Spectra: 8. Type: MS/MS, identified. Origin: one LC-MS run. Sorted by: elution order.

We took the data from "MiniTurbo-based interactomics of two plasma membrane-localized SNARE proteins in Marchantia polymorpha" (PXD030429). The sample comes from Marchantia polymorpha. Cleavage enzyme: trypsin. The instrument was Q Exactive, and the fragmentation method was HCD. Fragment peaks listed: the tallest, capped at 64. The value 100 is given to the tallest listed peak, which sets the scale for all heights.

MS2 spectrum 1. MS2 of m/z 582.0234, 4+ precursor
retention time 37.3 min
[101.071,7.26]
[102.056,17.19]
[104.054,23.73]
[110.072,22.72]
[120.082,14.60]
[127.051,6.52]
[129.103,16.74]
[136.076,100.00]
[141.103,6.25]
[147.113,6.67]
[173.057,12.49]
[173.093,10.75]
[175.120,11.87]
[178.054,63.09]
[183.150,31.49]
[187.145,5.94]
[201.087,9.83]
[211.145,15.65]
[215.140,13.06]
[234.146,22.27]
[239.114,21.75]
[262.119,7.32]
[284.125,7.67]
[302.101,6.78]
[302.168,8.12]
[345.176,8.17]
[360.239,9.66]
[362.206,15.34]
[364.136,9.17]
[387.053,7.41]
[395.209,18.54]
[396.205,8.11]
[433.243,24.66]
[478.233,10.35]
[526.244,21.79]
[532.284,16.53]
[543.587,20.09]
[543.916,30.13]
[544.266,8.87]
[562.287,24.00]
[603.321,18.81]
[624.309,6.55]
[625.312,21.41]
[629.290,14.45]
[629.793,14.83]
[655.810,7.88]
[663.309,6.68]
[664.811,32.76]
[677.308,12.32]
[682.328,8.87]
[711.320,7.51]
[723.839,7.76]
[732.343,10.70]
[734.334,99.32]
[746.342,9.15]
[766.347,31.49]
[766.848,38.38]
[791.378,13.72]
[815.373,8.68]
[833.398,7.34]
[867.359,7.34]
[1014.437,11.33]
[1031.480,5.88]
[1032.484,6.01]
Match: HTGVMVGM[Oxidation]GQKDAYVGDEAQSK at M+1
P(correct): 99%
Calculated mass: 2323.0573 Da | Intensity explained: 60%
Peaks accounted for:
[101.071,7.26] [immonium Q]
[102.056,17.19] [immonium E]
[104.054,23.73] [immonium M]
[110.072,22.72] [immonium H]
[120.082,14.60] [none]
[127.051,6.52] [none]
[129.103,16.74] [y_1-H2O]
[136.076,100.00] [immonium Y]
[141.103,6.25] [none]
[147.113,6.67] [y_1]
[173.057,12.49] [int GD]
[173.093,10.75] [y_3-NH3++]
[175.120,11.87] [none]
[178.054,63.09] [none]
[183.150,31.49] [none]
[187.145,5.94] [none]
[201.087,9.83] [int EA]
[211.145,15.65] [none]
[215.140,13.06] [none]
[234.146,22.27] [y_2]
[239.114,21.75] [b_2]
[262.119,7.32] [none]
[284.125,7.67] [none]
[302.101,6.78] [int GDE]
[302.168,8.12] [none]
[345.176,8.17] [y_3-NH3]
[360.239,9.66] [none]
[362.206,15.34] [y_3]
[364.136,9.17] [none]
[387.053,7.41] [none]
[395.209,18.54] [b_4]
[396.205,8.11] [none]
[433.243,24.66] [y_4]
[478.233,10.35] [int KDAY]
[526.244,21.79] [b_5]
[532.284,16.53] [none]
[543.587,20.09] [none]
[543.916,30.13] [none]
[544.266,8.87] [y_5-H2O]
[562.287,24.00] [y_5]
[603.321,18.81] [none]
[624.309,6.55] [none]
[625.312,21.41] [b_6]
[629.290,14.45] [b_12++]
[629.793,14.83] [b_12++ M+1]
[655.810,7.88] [y_12++]
[663.309,6.68] [none]
[664.811,32.76] [b_13++]
[677.308,12.32] [y_6]
[682.328,8.87] [b_7]
[711.320,7.51] [y_13-NH3++]
[723.839,7.76] [none]
[732.343,10.70] [none]
[734.334,99.32] [y_7]
[746.342,9.15] [b_14++]
[766.347,31.49] [none]
[766.848,38.38] [none]
[791.378,13.72] [none]
[815.373,8.68] [y_8-H2O]
[833.398,7.34] [y_8]
[867.359,7.34] [none]
[1014.437,11.33] [b_10]
[1031.480,5.88] [none]
[1032.484,6.01] [none]

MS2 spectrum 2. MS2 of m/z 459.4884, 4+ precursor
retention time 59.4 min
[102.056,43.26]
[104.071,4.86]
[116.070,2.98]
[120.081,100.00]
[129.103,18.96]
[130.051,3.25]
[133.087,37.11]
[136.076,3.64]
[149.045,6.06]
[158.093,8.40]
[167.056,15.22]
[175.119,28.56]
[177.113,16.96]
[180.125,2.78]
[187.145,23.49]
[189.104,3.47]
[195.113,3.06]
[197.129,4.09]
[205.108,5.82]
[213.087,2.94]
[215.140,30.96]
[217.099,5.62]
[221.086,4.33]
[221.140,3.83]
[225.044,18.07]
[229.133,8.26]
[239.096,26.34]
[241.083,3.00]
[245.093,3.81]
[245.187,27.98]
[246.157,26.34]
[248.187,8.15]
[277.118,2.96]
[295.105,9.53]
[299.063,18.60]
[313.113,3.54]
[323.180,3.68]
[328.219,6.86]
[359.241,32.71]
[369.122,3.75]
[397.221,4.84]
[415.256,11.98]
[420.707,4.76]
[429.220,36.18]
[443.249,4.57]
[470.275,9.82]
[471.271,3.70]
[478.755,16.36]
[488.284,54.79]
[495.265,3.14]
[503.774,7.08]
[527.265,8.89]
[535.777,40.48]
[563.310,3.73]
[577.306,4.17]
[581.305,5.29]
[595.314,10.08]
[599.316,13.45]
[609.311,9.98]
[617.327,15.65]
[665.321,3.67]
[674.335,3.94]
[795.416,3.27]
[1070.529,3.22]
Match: KM[Oxidation]NVRPDVNFEELAR at M+1
P(correct): 99%
Calculated mass: 1832.9203 Da | Intensity explained: 55% | Taxon: Marchantia polymorpha
Peaks accounted for:
[102.056,43.26] [immonium E]
[104.071,4.86] [none]
[116.070,2.98] [none]
[120.081,100.00] [immonium F]
[129.103,18.96] [none]
[130.051,3.25] [none]
[133.087,37.11] [none]
[136.076,3.64] [none]
[149.045,6.06] [none]
[158.093,8.40] [y_1-NH3]
[167.056,15.22] [none]
[175.119,28.56] [y_1]
[177.113,16.96] [none]
[180.125,2.78] [y_3++]
[187.145,23.49] [none]
[189.104,3.47] [none]
[195.113,3.06] [none]
[197.129,4.09] [none]
[205.108,5.82] [none]
[213.087,2.94] [int PD]
[215.140,30.96] [none]
[217.099,5.62] [none]
[221.086,4.33] [none]
[221.140,3.83] [none]
[225.044,18.07] [none]
[229.133,8.26] [y_2-NH3]
[239.096,26.34] [none]
[241.083,3.00] [none]
[245.093,3.81] [none]
[245.187,27.98] [none]
[246.157,26.34] [y_2]
[248.187,8.15] [none]
[277.118,2.96] [int FE]
[295.105,9.53] [none]
[299.063,18.60] [none]
[313.113,3.54] [none]
[323.180,3.68] [b_5++]
[328.219,6.86] [none]
[359.241,32.71] [y_3]
[369.122,3.75] [none]
[397.221,4.84] [none]
[415.256,11.98] [none]
[420.707,4.76] [b_7-NH3++]
[429.220,36.18] [b_7++]
[443.249,4.57] [none]
[470.275,9.82] [y_4-H2O]
[471.271,3.70] [none]
[478.755,16.36] [b_8++]
[488.284,54.79] [y_4]
[495.265,3.14] [none]
[503.774,7.08] [none]
[527.265,8.89] [b_9-NH3++]
[535.777,40.48] [b_9++]
[563.310,3.73] [none]
[577.306,4.17] [none]
[581.305,5.29] [none]
[595.314,10.08] [none]
[599.316,13.45] [y_5-H2O]
[609.311,9.98] [b_10++]
[617.327,15.65] [y_5]
[665.321,3.67] [b_11-NH3++]
[674.335,3.94] [none]
[795.416,3.27] [none]
[1070.529,3.22] [none]

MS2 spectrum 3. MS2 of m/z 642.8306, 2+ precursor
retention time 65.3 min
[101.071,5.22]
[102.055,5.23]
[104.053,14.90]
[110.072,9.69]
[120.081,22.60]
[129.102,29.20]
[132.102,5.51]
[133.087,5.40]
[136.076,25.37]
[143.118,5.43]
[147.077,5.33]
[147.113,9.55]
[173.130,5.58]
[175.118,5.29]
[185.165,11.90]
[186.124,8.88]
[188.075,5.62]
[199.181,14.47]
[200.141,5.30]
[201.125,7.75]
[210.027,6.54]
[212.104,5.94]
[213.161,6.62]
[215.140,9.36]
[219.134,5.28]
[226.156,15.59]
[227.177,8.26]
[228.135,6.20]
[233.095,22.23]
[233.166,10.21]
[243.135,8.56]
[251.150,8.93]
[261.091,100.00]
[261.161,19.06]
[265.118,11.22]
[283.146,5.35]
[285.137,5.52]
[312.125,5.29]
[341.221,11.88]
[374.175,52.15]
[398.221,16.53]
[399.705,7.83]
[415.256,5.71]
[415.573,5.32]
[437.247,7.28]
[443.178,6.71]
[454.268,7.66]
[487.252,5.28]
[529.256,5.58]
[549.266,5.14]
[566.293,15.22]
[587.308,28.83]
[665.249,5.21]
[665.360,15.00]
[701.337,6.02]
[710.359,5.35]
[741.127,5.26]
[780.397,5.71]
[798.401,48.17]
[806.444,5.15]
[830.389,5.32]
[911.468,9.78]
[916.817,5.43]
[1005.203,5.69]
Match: MEIIPNPKEVD
P(correct): 98%
Calculated mass: 1283.6431 Da | Intensity explained: 53% | Taxon: Marchantia polymorpha | Termini: one end was not made by the enzyme
Peaks accounted for:
[101.071,5.22] [none]
[102.055,5.23] [immonium E]
[104.053,14.90] [immonium M]
[110.072,9.69] [none]
[120.081,22.60] [none]
[129.102,29.20] [none]
[132.102,5.51] [none]
[133.087,5.40] [none]
[136.076,25.37] [none]
[143.118,5.43] [none]
[147.077,5.33] [none]
[147.113,9.55] [none]
[173.130,5.58] [none]
[175.118,5.29] [none]
[185.165,11.90] [none]
[186.124,8.88] [none]
[188.075,5.62] [none]
[199.181,14.47] [int II-CO]
[200.141,5.30] [none]
[201.125,7.75] [none]
[210.027,6.54] [none]
[212.104,5.94] [int PN]
[213.161,6.62] [none]
[215.140,9.36] [int EI-CO]
[219.134,5.28] [none]
[226.156,15.59] [int PK]
[227.177,8.26] [int II]
[228.135,6.20] [none]
[233.095,22.23] [a_2]
[233.166,10.21] [none]
[243.135,8.56] [int EI]
[251.150,8.93] [none]
[261.091,100.00] [b_2]
[261.161,19.06] [none]
[265.118,11.22] [none]
[283.146,5.35] [none]
[285.137,5.52] [none]
[312.125,5.29] [none]
[341.221,11.88] [none]
[374.175,52.15] [b_3]
[398.221,16.53] [none]
[399.705,7.83] [y_7++]
[415.256,5.71] [none]
[415.573,5.32] [none]
[437.247,7.28] [none]
[443.178,6.71] [none]
[454.268,7.66] [int PKEV]
[487.252,5.28] [b_4]
[529.256,5.58] [none]
[549.266,5.14] [none]
[566.293,15.22] [b_5-H2O]
[587.308,28.83] [y_5]
[665.249,5.21] [none]
[665.360,15.00] [int PNPKEV]
[701.337,6.02] [y_6]
[710.359,5.35] [none]
[741.127,5.26] [none]
[780.397,5.71] [y_7-H2O]
[798.401,48.17] [y_7]
[806.444,5.15] [none]
[830.389,5.32] [none]
[911.468,9.78] [y_8]
[916.817,5.43] [none]
[1005.203,5.69] [none]

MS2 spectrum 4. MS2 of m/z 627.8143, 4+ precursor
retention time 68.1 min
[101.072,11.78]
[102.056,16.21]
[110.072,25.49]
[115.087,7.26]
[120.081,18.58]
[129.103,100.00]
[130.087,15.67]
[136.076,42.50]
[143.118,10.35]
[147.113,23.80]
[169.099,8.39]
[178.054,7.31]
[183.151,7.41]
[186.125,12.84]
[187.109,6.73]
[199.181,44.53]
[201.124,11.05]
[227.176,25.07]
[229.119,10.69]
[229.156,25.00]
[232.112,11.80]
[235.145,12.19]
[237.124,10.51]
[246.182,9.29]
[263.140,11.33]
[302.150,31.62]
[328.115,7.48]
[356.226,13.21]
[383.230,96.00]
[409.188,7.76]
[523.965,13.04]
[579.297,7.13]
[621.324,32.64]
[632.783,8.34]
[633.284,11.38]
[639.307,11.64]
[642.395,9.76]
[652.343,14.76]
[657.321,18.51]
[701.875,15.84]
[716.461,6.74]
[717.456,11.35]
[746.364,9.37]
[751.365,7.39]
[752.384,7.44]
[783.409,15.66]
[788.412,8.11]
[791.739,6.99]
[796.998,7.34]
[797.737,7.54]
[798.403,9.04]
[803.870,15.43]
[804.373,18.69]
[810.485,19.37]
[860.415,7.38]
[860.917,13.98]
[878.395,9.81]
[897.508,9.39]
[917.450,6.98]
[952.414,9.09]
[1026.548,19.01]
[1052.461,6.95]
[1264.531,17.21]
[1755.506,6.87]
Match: ESGKSSVLLDVKPWDDETDMKK at M+1
P(correct): 90%
Calculated mass: 2506.2261 Da | Intensity explained: 28% | Taxon: Marchantia polymorpha
Peaks accounted for:
[101.072,11.78] [none]
[102.056,16.21] [a_1]
[110.072,25.49] [none]
[115.087,7.26] [none]
[120.081,18.58] [none]
[129.103,100.00] [y_1-H2O]
[130.087,15.67] [y_1-NH3]
[136.076,42.50] [none]
[143.118,10.35] [none]
[147.113,23.80] [y_1]
[169.099,8.39] [none]
[178.054,7.31] [none]
[183.151,7.41] [none]
[186.125,12.84] [none]
[187.109,6.73] [none]
[199.181,44.53] [none]
[201.124,11.05] [none]
[227.176,25.07] [none]
[229.119,10.69] [none]
[229.156,25.00] [none]
[232.112,11.80] [none]
[235.145,12.19] [none]
[237.124,10.51] [none]
[246.182,9.29] [none]
[263.140,11.33] [none]
[302.150,31.62] [none]
[328.115,7.48] [none]
[356.226,13.21] [none]
[383.230,96.00] [none]
[409.188,7.76] [none]
[523.965,13.04] [none]
[579.297,7.13] [none]
[621.324,32.64] [none]
[632.783,8.34] [y_10++]
[633.284,11.38] [y_10++ M+1]
[639.307,11.64] [none]
[642.395,9.76] [none]
[652.343,14.76] [none]
[657.321,18.51] [b_7-H2O]
[701.875,15.84] [none]
[716.461,6.74] [none]
[717.456,11.35] [none]
[746.364,9.37] [y_12++]
[751.365,7.39] [y_6]
[752.384,7.44] [none]
[783.409,15.66] [none]
[788.412,8.11] [b_8]
[791.739,6.99] [none]
[796.998,7.34] [none]
[797.737,7.54] [none]
[798.403,9.04] [none]
[803.870,15.43] [y_13++]
[804.373,18.69] [y_13++ M+1]
[810.485,19.37] [none]
[860.415,7.38] [y_14++]
[860.917,13.98] [y_14++ M+1]
[878.395,9.81] [none]
[897.508,9.39] [none]
[917.450,6.98] [none]
[952.414,9.09] [none]
[1026.548,19.01] [none]
[1052.461,6.95] [none]
[1264.531,17.21] [y_10]
[1755.506,6.87] [none]

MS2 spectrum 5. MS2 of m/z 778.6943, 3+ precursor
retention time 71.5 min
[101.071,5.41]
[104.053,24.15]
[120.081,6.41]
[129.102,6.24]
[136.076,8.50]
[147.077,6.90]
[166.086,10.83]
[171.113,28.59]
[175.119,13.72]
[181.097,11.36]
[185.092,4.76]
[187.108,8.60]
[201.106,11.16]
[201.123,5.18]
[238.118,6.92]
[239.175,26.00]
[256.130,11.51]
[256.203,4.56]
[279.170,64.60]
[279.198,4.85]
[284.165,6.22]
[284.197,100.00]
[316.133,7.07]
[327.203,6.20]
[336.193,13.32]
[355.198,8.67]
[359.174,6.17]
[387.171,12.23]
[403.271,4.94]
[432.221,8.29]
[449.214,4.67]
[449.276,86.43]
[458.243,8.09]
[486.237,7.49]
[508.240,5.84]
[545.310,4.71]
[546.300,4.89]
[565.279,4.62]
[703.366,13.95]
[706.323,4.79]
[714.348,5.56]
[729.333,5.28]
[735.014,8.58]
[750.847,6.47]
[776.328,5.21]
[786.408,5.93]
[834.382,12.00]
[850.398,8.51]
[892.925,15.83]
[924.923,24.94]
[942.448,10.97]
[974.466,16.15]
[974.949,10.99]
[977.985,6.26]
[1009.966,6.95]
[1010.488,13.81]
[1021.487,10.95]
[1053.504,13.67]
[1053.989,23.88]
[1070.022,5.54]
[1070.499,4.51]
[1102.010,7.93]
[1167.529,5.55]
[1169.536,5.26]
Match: MPSAVGYQPTLSTEM[Oxidation]GTLQER and a sodium ion in place of a proton (+21.982 Da), position not fixed by the fragments
P(correct): 90%
Taxon: Marchantia polymorpha
Peaks accounted for:
[101.071,5.41] [immonium Q]
[104.053,24.15] [immonium M]
[120.081,6.41] [none]
[129.102,6.24] [none]
[136.076,8.50] [immonium Y]
[147.077,6.90] [none]
[166.086,10.83] [none]
[171.113,28.59] [none]
[175.119,13.72] [y_1]
[181.097,11.36] [none]
[185.092,4.76] [none]
[187.108,8.60] [none]
[201.106,11.16] [a_2]
[201.123,5.18] [none]
[238.118,6.92] [int PSA-H2O]
[239.175,26.00] [none]
[256.130,11.51] [int PSA]
[256.203,4.56] [none]
[279.170,64.60] [none]
[279.198,4.85] [none]
[284.165,6.22] [none]
[284.197,100.00] [none]
[316.133,7.07] [b_3]
[327.203,6.20] [none]
[336.193,13.32] [none]
[355.198,8.67] [int PSAV]
[359.174,6.17] [a_4]
[387.171,12.23] [b_4]
[403.271,4.94] [none]
[432.221,8.29] [y_3]
[449.214,4.67] [none]
[449.276,86.43] [none]
[458.243,8.09] [a_5]
[486.237,7.49] [b_5]
[508.240,5.84] [none]
[545.310,4.71] [y_4]
[546.300,4.89] [none]
[565.279,4.62] [none]
[703.366,13.95] [y_6]
[706.323,4.79] [b_7]
[714.348,5.56] [none]
[729.333,5.28] [none]
[735.014,8.58] [y_20+++]
[750.847,6.47] [y_13++]
[776.328,5.21] [none]
[786.408,5.93] [y_7-CH4SO]
[834.382,12.00] [b_8]
[850.398,8.51] [y_7]
[892.925,15.83] [y_16-CH4SO++]
[924.923,24.94] [y_16++]
[942.448,10.97] [none]
[974.466,16.15] [y_17++]
[974.949,10.99] [none]
[977.985,6.26] [none]
[1009.966,6.95] [y_18++]
[1010.488,13.81] [none]
[1021.487,10.95] [y_19-CH4SO++]
[1053.504,13.67] [y_19++]
[1053.989,23.88] [none]
[1070.022,5.54] [y_20-CH4SO++]
[1070.499,4.51] [none]
[1102.010,7.93] [y_20++]
[1167.529,5.55] [none]
[1169.536,5.26] [none]

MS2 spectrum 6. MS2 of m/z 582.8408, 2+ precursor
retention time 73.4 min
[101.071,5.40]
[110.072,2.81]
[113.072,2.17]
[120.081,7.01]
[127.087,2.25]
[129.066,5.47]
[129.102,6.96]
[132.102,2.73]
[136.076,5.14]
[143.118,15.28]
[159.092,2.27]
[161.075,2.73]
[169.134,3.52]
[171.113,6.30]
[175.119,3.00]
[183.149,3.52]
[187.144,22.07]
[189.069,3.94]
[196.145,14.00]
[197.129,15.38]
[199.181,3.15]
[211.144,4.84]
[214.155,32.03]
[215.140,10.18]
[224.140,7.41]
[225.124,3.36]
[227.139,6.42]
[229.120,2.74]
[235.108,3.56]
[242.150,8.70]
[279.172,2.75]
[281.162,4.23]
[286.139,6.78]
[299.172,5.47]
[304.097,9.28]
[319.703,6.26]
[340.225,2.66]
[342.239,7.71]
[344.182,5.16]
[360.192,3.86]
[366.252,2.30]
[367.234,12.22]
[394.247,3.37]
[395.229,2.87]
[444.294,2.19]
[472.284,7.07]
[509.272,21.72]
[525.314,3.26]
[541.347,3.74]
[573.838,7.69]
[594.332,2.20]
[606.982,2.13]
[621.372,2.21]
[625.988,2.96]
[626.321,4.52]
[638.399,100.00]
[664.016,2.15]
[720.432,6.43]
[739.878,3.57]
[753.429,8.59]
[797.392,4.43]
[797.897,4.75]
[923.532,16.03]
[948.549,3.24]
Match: QIGIDPPRGVL
P(correct): 99%
Calculated mass: 1163.6663 Da | Intensity explained: 55% | Taxon: Marchantia polymorpha | Termini: one end was not made by the enzyme
Peaks accounted for:
[101.071,5.40] [a_1]
[110.072,2.81] [none]
[113.072,2.17] [none]
[120.081,7.01] [none]
[127.087,2.25] [none]
[129.066,5.47] [none]
[129.102,6.96] [none]
[132.102,2.73] [y_1]
[136.076,5.14] [none]
[143.118,15.28] [int IG-CO]
[159.092,2.27] [none]
[161.075,2.73] [none]
[169.134,3.52] [none]
[171.113,6.30] [int IG]
[175.119,3.00] [none]
[183.149,3.52] [none]
[187.144,22.07] [none]
[189.069,3.94] [none]
[196.145,14.00] [none]
[197.129,15.38] [none]
[199.181,3.15] [none]
[211.144,4.84] [none]
[214.155,32.03] [a_2]
[215.140,10.18] [none]
[224.140,7.41] [b_2-H2O]
[225.124,3.36] [b_2-NH3]
[227.139,6.42] [none]
[229.120,2.74] [int ID]
[235.108,3.56] [none]
[242.150,8.70] [b_2]
[279.172,2.75] [none]
[281.162,4.23] [b_3-H2O]
[286.139,6.78] [int GID]
[299.172,5.47] [b_3]
[304.097,9.28] [none]
[319.703,6.26] [y_6++]
[340.225,2.66] [none]
[342.239,7.71] [none]
[344.182,5.16] [none]
[360.192,3.86] [none]
[366.252,2.30] [none]
[367.234,12.22] [none]
[394.247,3.37] [b_4-H2O]
[395.229,2.87] [b_4-NH3]
[444.294,2.19] [y_4]
[472.284,7.07] [none]
[509.272,21.72] [b_5-H2O]
[525.314,3.26] [none]
[541.347,3.74] [y_5]
[573.838,7.69] [prec-H2O++]
[594.332,2.20] [none]
[606.982,2.13] [none]
[621.372,2.21] [y_6-NH3]
[625.988,2.96] [none]
[626.321,4.52] [none]
[638.399,100.00] [y_6]
[664.016,2.15] [none]
[720.432,6.43] [none]
[739.878,3.57] [none]
[753.429,8.59] [y_7]
[797.392,4.43] [none]
[797.897,4.75] [none]
[923.532,16.03] [y_9]
[948.549,3.24] [none]

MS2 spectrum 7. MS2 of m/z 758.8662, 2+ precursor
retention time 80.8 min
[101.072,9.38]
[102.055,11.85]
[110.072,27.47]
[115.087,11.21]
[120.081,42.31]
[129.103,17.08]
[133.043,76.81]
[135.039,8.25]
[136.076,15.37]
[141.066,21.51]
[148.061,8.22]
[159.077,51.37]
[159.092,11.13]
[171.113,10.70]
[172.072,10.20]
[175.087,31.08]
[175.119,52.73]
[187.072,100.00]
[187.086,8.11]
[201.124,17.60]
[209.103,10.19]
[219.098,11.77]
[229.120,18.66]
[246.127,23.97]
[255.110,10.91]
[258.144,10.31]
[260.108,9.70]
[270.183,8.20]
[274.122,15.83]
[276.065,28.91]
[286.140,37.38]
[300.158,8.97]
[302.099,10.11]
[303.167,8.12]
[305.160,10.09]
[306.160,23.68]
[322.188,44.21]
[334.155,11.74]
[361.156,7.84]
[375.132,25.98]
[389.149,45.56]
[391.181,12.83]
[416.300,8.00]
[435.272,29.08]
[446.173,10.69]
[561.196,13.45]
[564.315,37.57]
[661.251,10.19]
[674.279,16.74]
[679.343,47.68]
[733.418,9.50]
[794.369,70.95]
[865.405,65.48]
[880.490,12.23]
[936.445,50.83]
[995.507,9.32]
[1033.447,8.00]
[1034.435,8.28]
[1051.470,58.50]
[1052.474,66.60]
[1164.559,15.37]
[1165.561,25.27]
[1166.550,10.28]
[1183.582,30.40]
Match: FWGMDFTTDKLR
P(correct): 90%
Calculated mass: 1515.7180 Da | Intensity explained: 17% | Termini: one end was not made by the enzyme
Peaks accounted for:
[101.072,9.38] [none]
[102.055,11.85] [none]
[110.072,27.47] [none]
[115.087,11.21] [none]
[120.081,42.31] [immonium F]
[129.103,17.08] [none]
[133.043,76.81] [none]
[135.039,8.25] [none]
[136.076,15.37] [none]
[141.066,21.51] [none]
[148.061,8.22] [none]
[159.077,51.37] [none]
[159.092,11.13] [immonium W]
[171.113,10.70] [none]
[172.072,10.20] [none]
[175.087,31.08] [none]
[175.119,52.73] [y_1]
[187.072,100.00] [none]
[187.086,8.11] [none]
[201.124,17.60] [none]
[209.103,10.19] [none]
[219.098,11.77] [none]
[229.120,18.66] [none]
[246.127,23.97] [none]
[255.110,10.91] [none]
[258.144,10.31] [none]
[260.108,9.70] [none]
[270.183,8.20] [none]
[274.122,15.83] [none]
[276.065,28.91] [none]
[286.140,37.38] [none]
[300.158,8.97] [none]
[302.099,10.11] [none]
[303.167,8.12] [none]
[305.160,10.09] [none]
[306.160,23.68] [a_2]
[322.188,44.21] [none]
[334.155,11.74] [b_2]
[361.156,7.84] [none]
[375.132,25.98] [none]
[389.149,45.56] [none]
[391.181,12.83] [b_3]
[416.300,8.00] [y_3]
[435.272,29.08] [none]
[446.173,10.69] [none]
[561.196,13.45] [none]
[564.315,37.57] [none]
[661.251,10.19] [none]
[674.279,16.74] [none]
[679.343,47.68] [none]
[733.418,9.50] [y_6]
[794.369,70.95] [none]
[865.405,65.48] [none]
[880.490,12.23] [y_7]
[936.445,50.83] [none]
[995.507,9.32] [y_8]
[1033.447,8.00] [none]
[1034.435,8.28] [none]
[1051.470,58.50] [none]
[1052.474,66.60] [none]
[1164.559,15.37] [none]
[1165.561,25.27] [y_10-H2O]
[1166.550,10.28] [y_10-NH3]
[1183.582,30.40] [y_10]

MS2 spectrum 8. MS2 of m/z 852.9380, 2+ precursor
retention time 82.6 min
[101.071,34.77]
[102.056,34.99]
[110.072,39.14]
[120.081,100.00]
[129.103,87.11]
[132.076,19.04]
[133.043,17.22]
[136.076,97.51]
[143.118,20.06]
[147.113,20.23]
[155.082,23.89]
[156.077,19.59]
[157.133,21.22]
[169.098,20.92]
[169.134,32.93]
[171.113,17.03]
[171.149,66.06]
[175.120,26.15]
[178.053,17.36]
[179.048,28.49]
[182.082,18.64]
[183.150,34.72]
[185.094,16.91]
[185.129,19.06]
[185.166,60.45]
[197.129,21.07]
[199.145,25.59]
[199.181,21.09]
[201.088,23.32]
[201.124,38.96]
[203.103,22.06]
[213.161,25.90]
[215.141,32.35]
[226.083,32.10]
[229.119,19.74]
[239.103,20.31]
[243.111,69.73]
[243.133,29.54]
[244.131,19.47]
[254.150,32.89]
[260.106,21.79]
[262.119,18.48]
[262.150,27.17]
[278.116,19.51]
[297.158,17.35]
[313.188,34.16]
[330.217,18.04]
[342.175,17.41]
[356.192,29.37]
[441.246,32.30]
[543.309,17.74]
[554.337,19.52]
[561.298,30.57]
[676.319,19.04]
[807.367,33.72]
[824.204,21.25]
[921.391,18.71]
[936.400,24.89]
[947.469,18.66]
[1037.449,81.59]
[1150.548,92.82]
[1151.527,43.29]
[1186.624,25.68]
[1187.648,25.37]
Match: VVNQLLTEMDGLESR at M+1
P(correct): 99%
Calculated mass: 1702.8560 Da | Intensity explained: 31% | Taxon: Marchantia polymorpha
Peaks accounted for:
[101.071,34.77] [immonium Q]
[102.056,34.99] [immonium E]
[110.072,39.14] [none]
[120.081,100.00] [none]
[129.103,87.11] [none]
[132.076,19.04] [none]
[133.043,17.22] [none]
[136.076,97.51] [none]
[143.118,20.06] [none]
[147.113,20.23] [none]
[155.082,23.89] [none]
[156.077,19.59] [none]
[157.133,21.22] [none]
[169.098,20.92] [none]
[169.134,32.93] [none]
[171.113,17.03] [none]
[171.149,66.06] [a_2]
[175.120,26.15] [y_1]
[178.053,17.36] [none]
[179.048,28.49] [none]
[182.082,18.64] [none]
[183.150,34.72] [none]
[185.094,16.91] [none]
[185.129,19.06] [none]
[185.166,60.45] [none]
[197.129,21.07] [none]
[199.145,25.59] [b_2]
[199.181,21.09] [none]
[201.088,23.32] [none]
[201.124,38.96] [none]
[203.103,22.06] [none]
[213.161,25.90] [none]
[215.141,32.35] [none]
[226.083,32.10] [none]
[229.119,19.74] [none]
[239.103,20.31] [none]
[243.111,69.73] [none]
[243.133,29.54] [none]
[244.131,19.47] [none]
[254.150,32.89] [none]
[260.106,21.79] [none]
[262.119,18.48] [none]
[262.150,27.17] [y_2]
[278.116,19.51] [none]
[297.158,17.35] [none]
[313.188,34.16] [b_3]
[330.217,18.04] [none]
[342.175,17.41] [int VNQ]
[356.192,29.37] [int NQL]
[441.246,32.30] [b_4]
[543.309,17.74] [none]
[554.337,19.52] [b_5]
[561.298,30.57] [y_5]
[676.319,19.04] [y_6]
[807.367,33.72] [y_7]
[824.204,21.25] [none]
[921.391,18.71] [none]
[936.400,24.89] [y_8]
[947.469,18.66] [none]
[1037.449,81.59] [y_9]
[1150.548,92.82] [y_10]
[1151.527,43.29] [none]
[1186.624,25.68] [none]
[1187.648,25.37] [none]